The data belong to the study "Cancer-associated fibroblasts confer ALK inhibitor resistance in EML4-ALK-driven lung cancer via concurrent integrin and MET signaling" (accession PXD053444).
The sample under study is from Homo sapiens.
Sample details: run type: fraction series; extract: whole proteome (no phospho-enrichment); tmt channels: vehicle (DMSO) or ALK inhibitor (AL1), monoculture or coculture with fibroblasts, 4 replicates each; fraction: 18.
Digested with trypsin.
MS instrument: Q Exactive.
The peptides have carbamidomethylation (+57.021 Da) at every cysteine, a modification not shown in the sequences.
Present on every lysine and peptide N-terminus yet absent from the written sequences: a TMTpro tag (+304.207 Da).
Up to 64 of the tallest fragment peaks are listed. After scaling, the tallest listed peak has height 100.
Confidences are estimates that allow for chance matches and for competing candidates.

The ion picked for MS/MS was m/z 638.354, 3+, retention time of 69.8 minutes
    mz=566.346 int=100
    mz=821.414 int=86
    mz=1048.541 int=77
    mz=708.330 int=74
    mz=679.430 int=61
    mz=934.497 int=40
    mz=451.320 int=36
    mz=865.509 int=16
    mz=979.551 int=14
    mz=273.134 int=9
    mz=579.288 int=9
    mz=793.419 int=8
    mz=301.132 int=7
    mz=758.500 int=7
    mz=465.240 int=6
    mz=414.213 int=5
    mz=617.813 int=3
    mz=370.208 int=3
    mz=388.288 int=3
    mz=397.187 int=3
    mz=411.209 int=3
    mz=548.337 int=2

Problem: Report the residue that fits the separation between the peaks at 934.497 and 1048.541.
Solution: The interval measures 114.044 and matches asparagine (N), residue mass 114.043.

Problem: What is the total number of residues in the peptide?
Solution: Number of residues: 10.

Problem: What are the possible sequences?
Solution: CNEIINWLDK
Assignment confidence: secure, 99%
Other contenders: none

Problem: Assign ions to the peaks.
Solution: 451.320: y1, 566.346: y2, 679.430: y3, 865.509: y4, 979.551: y5, 465.240: b1, 579.288: b2, 708.330: b3, 821.414: b4, 934.497: b5, 1048.541: b6, 548.337: y2-H2O, 793.419: a4, 273.134: int(NW-CO), 301.132: int(NW), 414.213: int(INW)

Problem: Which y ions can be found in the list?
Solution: y1, y2, y3, y4 and y5.

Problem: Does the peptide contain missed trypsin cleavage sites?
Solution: There are none.